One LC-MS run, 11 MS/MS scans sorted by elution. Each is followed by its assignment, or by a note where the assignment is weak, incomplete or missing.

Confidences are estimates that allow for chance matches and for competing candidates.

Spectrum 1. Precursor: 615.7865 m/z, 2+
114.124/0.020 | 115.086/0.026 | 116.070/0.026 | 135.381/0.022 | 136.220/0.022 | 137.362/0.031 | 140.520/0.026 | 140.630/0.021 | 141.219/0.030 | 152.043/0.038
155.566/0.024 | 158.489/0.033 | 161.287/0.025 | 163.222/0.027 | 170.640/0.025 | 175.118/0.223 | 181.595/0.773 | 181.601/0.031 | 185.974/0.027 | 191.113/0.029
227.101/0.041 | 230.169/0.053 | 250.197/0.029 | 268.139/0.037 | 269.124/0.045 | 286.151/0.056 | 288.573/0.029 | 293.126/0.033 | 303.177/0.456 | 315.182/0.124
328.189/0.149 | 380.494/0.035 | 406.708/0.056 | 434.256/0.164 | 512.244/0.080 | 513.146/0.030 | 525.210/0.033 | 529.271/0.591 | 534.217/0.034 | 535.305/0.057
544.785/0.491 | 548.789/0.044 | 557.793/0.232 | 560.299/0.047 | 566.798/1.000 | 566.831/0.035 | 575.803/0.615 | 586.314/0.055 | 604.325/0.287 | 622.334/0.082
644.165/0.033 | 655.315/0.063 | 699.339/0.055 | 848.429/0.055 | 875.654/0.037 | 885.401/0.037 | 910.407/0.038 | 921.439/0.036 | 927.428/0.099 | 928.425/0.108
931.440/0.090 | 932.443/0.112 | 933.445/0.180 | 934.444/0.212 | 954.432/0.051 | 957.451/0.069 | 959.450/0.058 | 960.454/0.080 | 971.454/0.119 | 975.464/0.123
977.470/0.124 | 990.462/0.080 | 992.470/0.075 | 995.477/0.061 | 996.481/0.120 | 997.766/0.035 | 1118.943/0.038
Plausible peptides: {"(+304.21)-ETS(+79.97)PEQR": "95%"}
Labelled peaks: y1 at 175.118; y2 at 303.177; y4 at 529.271; b1 at 434.256; b2 at 535.305; y2-17 at 286.151; y4-17 at 512.244; y6-98 at 699.339; b3-98 at 604.325; precursor-98(2+) at 566.798

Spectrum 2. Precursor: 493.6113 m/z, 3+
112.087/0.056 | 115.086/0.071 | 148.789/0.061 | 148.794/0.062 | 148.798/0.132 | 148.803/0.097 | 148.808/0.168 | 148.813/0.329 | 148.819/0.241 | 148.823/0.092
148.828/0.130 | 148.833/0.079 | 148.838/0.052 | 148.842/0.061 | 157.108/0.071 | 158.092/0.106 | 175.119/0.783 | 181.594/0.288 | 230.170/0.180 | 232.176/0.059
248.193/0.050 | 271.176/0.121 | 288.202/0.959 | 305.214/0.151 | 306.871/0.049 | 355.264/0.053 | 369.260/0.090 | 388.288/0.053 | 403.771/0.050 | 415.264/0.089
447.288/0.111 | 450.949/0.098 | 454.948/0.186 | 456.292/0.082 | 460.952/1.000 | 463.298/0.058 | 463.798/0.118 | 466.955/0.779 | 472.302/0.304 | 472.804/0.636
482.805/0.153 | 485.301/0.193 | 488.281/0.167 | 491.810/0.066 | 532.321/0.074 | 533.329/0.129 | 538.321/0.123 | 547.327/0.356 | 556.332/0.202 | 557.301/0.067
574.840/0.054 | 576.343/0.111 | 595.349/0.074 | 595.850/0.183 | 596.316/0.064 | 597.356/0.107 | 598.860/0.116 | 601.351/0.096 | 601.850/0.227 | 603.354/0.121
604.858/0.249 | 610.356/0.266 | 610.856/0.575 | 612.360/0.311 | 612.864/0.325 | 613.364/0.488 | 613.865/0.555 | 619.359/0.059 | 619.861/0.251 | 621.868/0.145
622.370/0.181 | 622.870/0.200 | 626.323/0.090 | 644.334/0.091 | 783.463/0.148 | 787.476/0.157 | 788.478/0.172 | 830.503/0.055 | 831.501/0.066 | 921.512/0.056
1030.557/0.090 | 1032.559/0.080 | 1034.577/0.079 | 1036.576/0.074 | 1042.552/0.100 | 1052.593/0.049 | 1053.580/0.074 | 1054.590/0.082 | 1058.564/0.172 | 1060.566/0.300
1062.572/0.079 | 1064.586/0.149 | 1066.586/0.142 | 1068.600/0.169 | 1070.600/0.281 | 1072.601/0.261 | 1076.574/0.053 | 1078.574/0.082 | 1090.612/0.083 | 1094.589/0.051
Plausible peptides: {"(+304.21)-K(+304.21)SS(+79.97)AELR": "55%", "(+304.21)-K(+304.21)S(+79.97)SAELR": "45%"}
The site of the modification is ambiguous.
Labelled peaks (top candidate): y1 at 175.119; y2 at 288.202; y4 at 488.281; b1(2+) at 369.260; b4 at 1062.572; b5(2+) at 596.316; y1-18 at 157.108; y1-17 at 158.092; y2-17 at 271.176; y5-98 at 557.301; y6-98 at 644.334; b2-18(2+) at 403.771; b3-98(2+) at 447.288; b4-98(2+) at 482.805; b5-98(2+) at 547.327; precursor-98(3+) at 460.952; imm R-17 at 112.087; tag ion at 305.214

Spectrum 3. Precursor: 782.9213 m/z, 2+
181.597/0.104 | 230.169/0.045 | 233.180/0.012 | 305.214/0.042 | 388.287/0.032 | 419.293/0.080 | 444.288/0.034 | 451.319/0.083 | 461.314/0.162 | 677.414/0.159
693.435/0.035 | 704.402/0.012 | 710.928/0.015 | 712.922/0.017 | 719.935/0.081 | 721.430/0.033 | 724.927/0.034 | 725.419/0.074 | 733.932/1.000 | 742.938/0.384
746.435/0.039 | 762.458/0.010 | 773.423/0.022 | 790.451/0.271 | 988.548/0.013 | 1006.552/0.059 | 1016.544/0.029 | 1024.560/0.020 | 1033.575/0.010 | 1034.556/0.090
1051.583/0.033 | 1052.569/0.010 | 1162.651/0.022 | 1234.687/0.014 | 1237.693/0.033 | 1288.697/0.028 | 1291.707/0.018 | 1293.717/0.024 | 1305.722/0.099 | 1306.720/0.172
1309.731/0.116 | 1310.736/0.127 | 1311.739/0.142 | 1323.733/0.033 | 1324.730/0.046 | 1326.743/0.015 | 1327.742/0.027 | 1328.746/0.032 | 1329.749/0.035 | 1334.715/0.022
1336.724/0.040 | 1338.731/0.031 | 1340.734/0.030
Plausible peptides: {"(+304.21)-RPYS(+79.97)PEK(+304.21)": "95%"}
Labelled peaks: y1 at 451.319; y3 at 677.414; b1 at 461.314; b3 at 721.430; y4-98 at 746.435; y6-98 at 1006.552; b3-17 at 704.402; b4-98 at 790.451; b6-98 at 1016.544; a3 at 693.435; precursor-98(2+) at 733.932; tag ion at 305.214

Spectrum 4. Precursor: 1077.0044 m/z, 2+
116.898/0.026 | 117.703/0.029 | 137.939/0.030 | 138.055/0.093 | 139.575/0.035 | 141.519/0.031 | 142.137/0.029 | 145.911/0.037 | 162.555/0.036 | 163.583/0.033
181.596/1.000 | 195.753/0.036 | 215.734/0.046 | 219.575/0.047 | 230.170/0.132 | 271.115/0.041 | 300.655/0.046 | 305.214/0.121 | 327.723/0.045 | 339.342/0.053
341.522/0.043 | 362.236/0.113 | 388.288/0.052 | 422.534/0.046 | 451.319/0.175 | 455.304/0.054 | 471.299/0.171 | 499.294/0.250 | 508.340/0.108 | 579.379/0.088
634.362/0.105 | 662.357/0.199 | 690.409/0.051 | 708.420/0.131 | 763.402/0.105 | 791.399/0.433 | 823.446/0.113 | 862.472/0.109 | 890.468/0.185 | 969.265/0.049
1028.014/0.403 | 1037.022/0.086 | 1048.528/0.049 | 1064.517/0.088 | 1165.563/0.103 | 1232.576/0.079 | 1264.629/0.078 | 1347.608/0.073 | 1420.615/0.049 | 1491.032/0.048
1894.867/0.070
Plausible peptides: {"(+304.21)-GHYEVTGS(+79.97)DDEAGK(+304.21)": "98%"}
Labelled peaks: y1 at 451.319; y2 at 508.340; y3 at 579.379; y4 at 708.420; y5 at 823.446; b1 at 362.236; b2 at 499.294; b3 at 662.357; b4 at 791.399; b5 at 890.468; b7 at 1048.528; y4-18 at 690.409; y8-98 at 1064.517; y9-98 at 1165.563; y10-98 at 1264.629; b9-98 at 1232.576; b10-98 at 1347.608; a2 at 471.299; a3 at 634.362; a4 at 763.402; a5 at 862.472; precursor-98(2+) at 1028.014; tag ion at 305.214

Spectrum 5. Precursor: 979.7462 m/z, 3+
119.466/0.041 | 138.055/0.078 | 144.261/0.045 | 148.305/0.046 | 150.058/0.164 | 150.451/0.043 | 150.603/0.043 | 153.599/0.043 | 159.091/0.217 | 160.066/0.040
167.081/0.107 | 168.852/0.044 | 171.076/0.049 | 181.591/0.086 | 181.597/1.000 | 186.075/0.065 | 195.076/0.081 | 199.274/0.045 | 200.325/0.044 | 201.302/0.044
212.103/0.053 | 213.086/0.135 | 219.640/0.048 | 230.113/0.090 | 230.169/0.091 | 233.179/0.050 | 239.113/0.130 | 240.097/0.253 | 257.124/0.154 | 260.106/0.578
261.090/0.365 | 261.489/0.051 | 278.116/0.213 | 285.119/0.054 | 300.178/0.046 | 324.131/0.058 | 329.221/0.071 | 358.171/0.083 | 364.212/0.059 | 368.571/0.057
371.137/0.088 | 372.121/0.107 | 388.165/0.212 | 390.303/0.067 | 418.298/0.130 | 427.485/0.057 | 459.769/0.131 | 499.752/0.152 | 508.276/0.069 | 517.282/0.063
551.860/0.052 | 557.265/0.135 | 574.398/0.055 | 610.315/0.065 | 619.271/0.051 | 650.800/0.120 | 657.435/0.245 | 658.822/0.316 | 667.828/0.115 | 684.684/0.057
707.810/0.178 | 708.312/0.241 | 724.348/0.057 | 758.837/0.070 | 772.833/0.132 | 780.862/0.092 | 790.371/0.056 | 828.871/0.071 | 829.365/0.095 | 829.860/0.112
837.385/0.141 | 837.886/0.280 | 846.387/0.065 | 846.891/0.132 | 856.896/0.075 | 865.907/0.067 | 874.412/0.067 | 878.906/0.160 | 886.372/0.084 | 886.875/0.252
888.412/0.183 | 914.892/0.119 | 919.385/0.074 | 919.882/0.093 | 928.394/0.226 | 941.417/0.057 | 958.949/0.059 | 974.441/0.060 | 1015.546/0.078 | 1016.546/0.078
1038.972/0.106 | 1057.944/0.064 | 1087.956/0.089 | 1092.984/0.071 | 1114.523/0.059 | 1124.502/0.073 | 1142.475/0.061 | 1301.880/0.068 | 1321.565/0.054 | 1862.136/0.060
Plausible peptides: {"(+304.21)-LRT(+79.97)QDDGEDENNTWNGNSTQQM": "99%"}
Labelled peaks: y1 at 150.058; y2 at 278.116; b1 at 418.298; b2 at 574.398; b5(2+) at 499.752; b6(2+) at 557.265; b9(2+) at 707.810; b12(2+) at 886.372; y2-18 at 260.106; y2-17 at 261.090; y3-18 at 388.165; b3-98 at 657.435; b3-98(2+) at 329.221; b6-98 at 1015.546; b6-98(2+) at 508.276; b9-98(2+) at 658.822; b12-98(2+) at 837.385; b20-18(2+) at 1321.565; a1 at 390.303; int(TQQ) at 358.171; imm W at 159.091; b9(2+) 13C at 708.312; b12-98(2+) 13C at 837.886; b6-98 13C at 1016.546

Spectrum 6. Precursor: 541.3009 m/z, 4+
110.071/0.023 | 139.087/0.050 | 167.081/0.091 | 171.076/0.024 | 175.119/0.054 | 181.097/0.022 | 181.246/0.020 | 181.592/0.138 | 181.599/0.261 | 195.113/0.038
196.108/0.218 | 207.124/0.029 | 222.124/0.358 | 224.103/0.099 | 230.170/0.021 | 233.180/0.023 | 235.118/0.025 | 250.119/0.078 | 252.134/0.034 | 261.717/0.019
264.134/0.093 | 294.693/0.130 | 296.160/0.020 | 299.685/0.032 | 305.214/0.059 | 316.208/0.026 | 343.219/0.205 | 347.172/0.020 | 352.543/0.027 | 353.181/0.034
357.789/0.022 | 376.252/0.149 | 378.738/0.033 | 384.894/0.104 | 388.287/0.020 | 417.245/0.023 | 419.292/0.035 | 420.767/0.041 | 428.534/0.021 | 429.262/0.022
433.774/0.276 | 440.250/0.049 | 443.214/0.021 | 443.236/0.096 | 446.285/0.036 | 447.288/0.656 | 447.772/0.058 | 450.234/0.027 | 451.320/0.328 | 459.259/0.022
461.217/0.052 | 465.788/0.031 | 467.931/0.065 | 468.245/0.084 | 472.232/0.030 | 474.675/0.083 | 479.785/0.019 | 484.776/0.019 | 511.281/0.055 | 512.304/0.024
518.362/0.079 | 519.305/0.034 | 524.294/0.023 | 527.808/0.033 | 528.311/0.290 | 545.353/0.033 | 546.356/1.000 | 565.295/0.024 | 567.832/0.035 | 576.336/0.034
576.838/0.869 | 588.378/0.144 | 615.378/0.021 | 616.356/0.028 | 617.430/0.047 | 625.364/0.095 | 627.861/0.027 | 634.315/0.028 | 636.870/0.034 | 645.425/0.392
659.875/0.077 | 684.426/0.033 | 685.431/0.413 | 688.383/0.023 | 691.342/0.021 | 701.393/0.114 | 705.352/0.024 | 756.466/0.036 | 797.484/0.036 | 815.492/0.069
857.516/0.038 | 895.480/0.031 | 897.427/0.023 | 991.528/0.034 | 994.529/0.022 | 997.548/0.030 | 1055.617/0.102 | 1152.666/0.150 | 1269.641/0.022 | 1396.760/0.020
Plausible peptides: {"(+304.21)-AAVVTS(+79.97)PPPTTAPHK(+304.21)": "98%"}
Labelled peaks: y1 at 451.320; y2 at 588.378; y2(2+) at 294.693; y3 at 685.431; y3(2+) at 343.219; y4 at 756.466; y4(2+) at 378.738; y5 at 857.516; y5(2+) at 429.262; y6(2+) at 479.785; y7 at 1055.617; y7(2+) at 528.311; y7(3+) at 352.543; y8 at 1152.666; y8(2+) at 576.838; y8(3+) at 384.894; y9(2+) at 625.364; y9(3+) at 417.245; b1 at 376.252; b2 at 447.288; b3 at 546.356; b4 at 645.425; y7-18(2+) at 519.305; y8-18(2+) at 567.832; y9-18(2+) at 616.356; y10-98(2+) at 659.875; b6-98 at 815.492; a2 at 419.292; a3 at 518.362; a4 at 617.430; int(PP) at 195.113; int(PH-28) at 207.124; int(PH) at 235.118; int(PPT) at 296.160; int(PPTTA) at 468.245; int(PPPTTA) at 565.295; imm H at 110.071; tag ion at 305.214

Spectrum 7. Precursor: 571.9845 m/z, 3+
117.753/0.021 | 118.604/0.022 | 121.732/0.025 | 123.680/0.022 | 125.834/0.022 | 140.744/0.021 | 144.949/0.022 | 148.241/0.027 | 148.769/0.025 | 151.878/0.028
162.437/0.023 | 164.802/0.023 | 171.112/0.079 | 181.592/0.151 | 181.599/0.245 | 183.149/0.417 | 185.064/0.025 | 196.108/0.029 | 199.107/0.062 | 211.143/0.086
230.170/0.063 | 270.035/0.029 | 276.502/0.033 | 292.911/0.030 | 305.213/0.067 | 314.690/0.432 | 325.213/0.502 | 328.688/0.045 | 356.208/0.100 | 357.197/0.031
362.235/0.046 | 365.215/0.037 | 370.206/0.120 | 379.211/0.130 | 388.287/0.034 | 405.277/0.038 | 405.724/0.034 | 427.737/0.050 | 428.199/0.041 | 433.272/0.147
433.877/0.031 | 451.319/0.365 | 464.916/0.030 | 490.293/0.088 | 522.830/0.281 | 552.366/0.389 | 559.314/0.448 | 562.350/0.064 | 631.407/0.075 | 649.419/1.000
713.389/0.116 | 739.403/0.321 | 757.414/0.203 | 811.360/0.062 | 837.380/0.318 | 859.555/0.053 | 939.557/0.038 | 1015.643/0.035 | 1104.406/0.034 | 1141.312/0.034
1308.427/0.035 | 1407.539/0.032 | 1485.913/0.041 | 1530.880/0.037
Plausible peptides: {"(+304.21)-GAGS(+79.97)PTPLPTK(+304.21)": "99%"}
Labelled peaks: y1 at 451.319; y2 at 552.366; y3 at 649.419; y3(2+) at 325.213; y5 at 859.555; b1 at 362.235; b2 at 433.272; b3 at 490.293; y3-18 at 631.407; b4-98 at 559.314; b6-98 at 757.414; b6-18 at 837.380; a2 at 405.277; int(PT-28) at 171.112; int(PL-28) at 183.149; int(PT) at 199.107; int(PL) at 211.143; tag ion at 305.213

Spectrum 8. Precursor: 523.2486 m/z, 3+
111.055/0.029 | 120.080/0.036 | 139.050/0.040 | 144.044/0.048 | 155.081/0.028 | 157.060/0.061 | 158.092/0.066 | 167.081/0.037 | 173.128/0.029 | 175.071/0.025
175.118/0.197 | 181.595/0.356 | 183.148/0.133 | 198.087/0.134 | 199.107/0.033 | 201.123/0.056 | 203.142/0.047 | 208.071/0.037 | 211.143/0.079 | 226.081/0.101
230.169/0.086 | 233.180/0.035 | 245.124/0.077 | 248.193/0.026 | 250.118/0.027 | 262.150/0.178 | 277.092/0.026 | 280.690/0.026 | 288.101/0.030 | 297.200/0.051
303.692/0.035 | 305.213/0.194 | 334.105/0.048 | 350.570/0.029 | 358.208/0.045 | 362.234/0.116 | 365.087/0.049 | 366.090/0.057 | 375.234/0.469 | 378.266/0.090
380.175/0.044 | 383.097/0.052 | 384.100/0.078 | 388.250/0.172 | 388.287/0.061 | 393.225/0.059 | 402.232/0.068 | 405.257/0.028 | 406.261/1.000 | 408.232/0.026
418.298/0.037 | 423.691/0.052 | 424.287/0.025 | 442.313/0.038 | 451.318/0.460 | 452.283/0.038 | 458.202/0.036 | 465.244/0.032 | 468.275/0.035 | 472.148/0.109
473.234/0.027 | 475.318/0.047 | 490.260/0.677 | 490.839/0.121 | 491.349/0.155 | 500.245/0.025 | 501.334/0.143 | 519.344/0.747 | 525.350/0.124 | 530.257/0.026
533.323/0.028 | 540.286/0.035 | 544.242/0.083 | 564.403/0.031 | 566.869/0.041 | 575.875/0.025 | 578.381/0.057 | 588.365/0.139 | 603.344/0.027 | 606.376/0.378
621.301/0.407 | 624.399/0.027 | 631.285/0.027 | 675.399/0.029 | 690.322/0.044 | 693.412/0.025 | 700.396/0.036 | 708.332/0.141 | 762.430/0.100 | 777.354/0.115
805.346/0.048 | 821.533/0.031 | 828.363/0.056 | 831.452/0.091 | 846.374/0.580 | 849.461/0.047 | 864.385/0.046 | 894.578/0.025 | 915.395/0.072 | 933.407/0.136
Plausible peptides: {"(+304.21)-TLSSS(+79.97)SMDLSR": "95%"}
Labelled peaks: y1 at 175.118; y2 at 262.150; y3 at 375.234; y4 at 490.260; y5 at 621.301; y6 at 708.332; b1 at 406.261; b2 at 519.344; b3 at 606.376; b4 at 693.412; y1-17 at 158.092; y2-17 at 245.124; y3-17 at 358.208; y4-17 at 473.234; y6-18 at 690.322; y7-98 at 777.354; y8-98 at 864.385; b2-18 at 501.334; b3-18 at 588.365; b4-18 at 675.399; b5-98 at 762.430; b6-98 at 849.461; a1 at 378.266; a2 at 491.349; a3 at 578.381; int(SS-18) at 157.060; int(LS-28) at 173.128; int(SS) at 175.071; int(LS) at 201.123; int(SMD) at 334.105; tag ion at 305.213

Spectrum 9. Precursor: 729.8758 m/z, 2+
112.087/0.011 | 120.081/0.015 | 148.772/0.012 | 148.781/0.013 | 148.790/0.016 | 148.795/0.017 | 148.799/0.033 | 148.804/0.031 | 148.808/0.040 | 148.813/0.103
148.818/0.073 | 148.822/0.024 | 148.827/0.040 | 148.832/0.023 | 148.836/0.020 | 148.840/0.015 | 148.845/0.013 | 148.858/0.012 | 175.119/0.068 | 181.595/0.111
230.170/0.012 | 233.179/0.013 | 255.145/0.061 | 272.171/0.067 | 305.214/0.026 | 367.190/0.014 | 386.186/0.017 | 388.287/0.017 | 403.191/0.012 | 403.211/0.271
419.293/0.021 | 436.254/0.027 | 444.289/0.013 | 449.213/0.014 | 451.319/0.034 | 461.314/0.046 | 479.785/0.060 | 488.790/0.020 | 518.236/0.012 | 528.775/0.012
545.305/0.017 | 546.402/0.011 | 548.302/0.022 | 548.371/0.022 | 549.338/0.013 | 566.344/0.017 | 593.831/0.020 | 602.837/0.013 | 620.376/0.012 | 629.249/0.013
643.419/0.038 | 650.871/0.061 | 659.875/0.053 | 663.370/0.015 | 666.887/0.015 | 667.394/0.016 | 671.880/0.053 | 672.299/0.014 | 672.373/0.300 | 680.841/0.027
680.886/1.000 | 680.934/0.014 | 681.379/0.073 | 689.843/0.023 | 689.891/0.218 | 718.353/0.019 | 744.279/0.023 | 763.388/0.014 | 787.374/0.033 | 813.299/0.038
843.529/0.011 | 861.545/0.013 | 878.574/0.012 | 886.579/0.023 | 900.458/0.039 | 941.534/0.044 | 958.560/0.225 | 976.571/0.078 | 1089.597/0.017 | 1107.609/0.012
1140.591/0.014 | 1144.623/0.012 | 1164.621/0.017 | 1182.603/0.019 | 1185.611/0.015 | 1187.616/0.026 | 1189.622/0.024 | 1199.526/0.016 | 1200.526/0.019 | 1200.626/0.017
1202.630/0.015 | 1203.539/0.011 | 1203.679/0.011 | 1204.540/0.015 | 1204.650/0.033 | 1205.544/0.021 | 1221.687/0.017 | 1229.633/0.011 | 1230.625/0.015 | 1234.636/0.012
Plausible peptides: {"(+304.21)-RIS(+79.97)LSDMPR": "90%", "(+304.21)-RISLS(+79.97)DMPR": "5%"}
The site of the modification is ambiguous.
Labelled peaks (top candidate): y1 at 175.119; y2 at 272.171; y3 at 403.211; y4 at 518.236; y6 at 718.353; b1 at 461.314; b6(2+) at 528.775; y2-17 at 255.145; y3-17 at 386.186; y7-98 at 787.374; y8-98 at 900.458; b3-98 at 643.419; b5-98 at 843.529; b6-98 at 958.560; b6-98(2+) at 479.785; b7-98 at 1089.597; b7-98(2+) at 545.305; b8-98(2+) at 593.831; a2 at 546.402; precursor-98(2+) at 680.886; imm R-17 at 112.087; tag ion at 305.214

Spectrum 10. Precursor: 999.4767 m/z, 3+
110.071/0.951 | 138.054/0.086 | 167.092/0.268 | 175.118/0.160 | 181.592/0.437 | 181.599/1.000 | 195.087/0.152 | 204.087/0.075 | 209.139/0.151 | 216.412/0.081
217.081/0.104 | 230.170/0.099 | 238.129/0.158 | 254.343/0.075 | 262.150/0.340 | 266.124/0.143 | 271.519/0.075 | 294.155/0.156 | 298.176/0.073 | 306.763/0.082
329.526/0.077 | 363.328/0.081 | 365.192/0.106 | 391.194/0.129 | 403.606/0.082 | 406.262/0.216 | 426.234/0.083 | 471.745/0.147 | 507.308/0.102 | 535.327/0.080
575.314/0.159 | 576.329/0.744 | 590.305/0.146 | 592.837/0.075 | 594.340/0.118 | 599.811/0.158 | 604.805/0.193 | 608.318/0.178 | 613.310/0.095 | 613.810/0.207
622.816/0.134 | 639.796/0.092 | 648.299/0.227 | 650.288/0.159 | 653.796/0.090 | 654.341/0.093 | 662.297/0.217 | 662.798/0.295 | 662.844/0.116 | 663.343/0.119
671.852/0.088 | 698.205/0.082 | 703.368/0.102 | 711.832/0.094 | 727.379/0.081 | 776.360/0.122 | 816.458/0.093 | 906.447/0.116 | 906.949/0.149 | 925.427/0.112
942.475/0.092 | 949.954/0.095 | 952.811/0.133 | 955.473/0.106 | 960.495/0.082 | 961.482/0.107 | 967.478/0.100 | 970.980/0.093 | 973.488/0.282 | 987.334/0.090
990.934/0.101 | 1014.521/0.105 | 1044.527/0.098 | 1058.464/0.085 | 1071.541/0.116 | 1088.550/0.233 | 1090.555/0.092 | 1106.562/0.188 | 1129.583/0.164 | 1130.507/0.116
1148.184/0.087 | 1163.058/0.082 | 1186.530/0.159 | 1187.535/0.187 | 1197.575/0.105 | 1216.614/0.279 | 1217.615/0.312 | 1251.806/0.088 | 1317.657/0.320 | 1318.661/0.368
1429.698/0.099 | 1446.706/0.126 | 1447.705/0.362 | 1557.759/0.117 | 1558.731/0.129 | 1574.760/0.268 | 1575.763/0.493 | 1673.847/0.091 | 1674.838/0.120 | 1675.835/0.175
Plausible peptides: {"(+304.21)-TTS(+79.97)PATDAGHVQETSEPSLQALESR": "80%", "(+304.21)-TTSPAT(+79.97)DAGHVQETSEPSLQALESR": "15%"}
The site of the modification is ambiguous.
Labelled peaks (top candidate): y1 at 175.118; y2 at 262.150; y3 at 391.194; y5 at 575.314; y6 at 703.368; y7 at 816.458; y10 at 1129.583; y11 at 1216.614; y12 at 1317.657; y13 at 1446.706; y14 at 1574.760; y15 at 1673.847; b1 at 406.262; b2 at 507.308; b7 at 1058.464; b9 at 1186.530; b10(2+) at 662.297; b11(2+) at 711.832; y11-18(2+) at 599.811; b3-98 at 576.329; b6-18 at 925.427; b7-98 at 960.495; b9-98 at 1088.550; b10-98(2+) at 613.310; b11-98(2+) at 662.844; b16-98(2+) at 949.954; int(AGH) at 266.124; int(GHV) at 294.155; int(PSL) at 298.176; int(HVQ) at 365.192; int(PSLQ) at 426.234; imm H at 110.071; b10(2+) 13C at 662.798; b11-98(2+) 13C at 663.343; b9 13C at 1187.535; y11 13C at 1217.615; y12 13C at 1318.661; y14 13C at 1575.763; y15 13C at 1674.838; y15 13C2 at 1675.835

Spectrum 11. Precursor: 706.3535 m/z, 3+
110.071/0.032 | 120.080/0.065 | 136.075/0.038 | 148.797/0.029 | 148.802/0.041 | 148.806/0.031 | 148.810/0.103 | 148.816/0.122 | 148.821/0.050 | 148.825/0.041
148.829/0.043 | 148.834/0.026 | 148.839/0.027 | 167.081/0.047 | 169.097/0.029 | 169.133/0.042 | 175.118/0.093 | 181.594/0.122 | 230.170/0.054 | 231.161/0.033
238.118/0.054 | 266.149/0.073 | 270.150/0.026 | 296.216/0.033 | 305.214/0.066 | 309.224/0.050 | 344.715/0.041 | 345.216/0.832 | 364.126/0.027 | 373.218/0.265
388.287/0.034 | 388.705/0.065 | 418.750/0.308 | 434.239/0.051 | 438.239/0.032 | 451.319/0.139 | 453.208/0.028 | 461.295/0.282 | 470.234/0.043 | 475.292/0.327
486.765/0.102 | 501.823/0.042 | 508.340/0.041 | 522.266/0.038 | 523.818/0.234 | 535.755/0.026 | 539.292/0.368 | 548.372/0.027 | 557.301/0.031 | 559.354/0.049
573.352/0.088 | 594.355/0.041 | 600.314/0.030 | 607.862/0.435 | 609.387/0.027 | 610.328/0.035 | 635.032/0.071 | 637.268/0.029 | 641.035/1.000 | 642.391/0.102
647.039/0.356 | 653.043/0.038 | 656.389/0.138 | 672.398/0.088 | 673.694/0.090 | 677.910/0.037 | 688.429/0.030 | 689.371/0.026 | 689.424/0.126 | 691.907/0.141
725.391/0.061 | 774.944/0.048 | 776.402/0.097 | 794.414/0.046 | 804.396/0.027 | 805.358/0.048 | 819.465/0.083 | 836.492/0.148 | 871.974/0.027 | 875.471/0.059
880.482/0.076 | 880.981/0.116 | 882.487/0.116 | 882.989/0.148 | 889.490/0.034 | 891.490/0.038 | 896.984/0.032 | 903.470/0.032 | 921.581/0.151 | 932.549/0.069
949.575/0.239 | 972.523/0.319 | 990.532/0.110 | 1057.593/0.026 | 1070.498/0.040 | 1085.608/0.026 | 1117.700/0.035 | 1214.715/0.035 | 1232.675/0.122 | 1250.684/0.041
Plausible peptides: {"(+304.21)-RIDFIPVS(+79.97)PAPS(+79.97)PTR": "98%"}
Labelled peaks: y1 at 175.118; y3 at 373.218; y5 at 637.268; y7 at 805.358; b1(2+) at 231.161; b3 at 689.424; b3(2+) at 345.216; b4 at 836.492; b4(2+) at 418.750; b5 at 949.575; b5(2+) at 475.292; b6(2+) at 523.818; b7(2+) at 573.352; y5-98 at 539.292; y5-98(2+) at 270.150; y6-98 at 610.328; y10-98 at 1070.498; y10-98(2+) at 535.755; b3-17 at 672.398; b4-17 at 819.465; b5-17 at 932.549; b8-98 at 1214.715; b8-98(2+) at 607.862; b9-98(2+) at 656.389; b10-98(2+) at 691.907; a5 at 921.581; precursor-98(3+) at 673.694; int(PA) at 169.097; int(PAP) at 266.149; int(PVS(+79.97)) at 364.126; imm F at 120.080; tag ion at 305.214

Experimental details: The sample comes from Mus musculus. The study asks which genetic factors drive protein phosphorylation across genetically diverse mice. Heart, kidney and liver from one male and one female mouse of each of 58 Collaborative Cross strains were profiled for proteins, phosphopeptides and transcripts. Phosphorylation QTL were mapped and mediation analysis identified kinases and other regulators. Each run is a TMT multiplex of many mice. The sample: strain: Collaborative Cross strains (mixed in multiplex); material: heart; treatment: fasted 6 hours; extract: Fe-NTA phosphopeptide enrichment; multiplexed samples: male and female mice of 58 Collaborative Cross strains plus pooled reference. Proteins were subjected to digestion with trypsin. Ion dissociation was performed by HCD.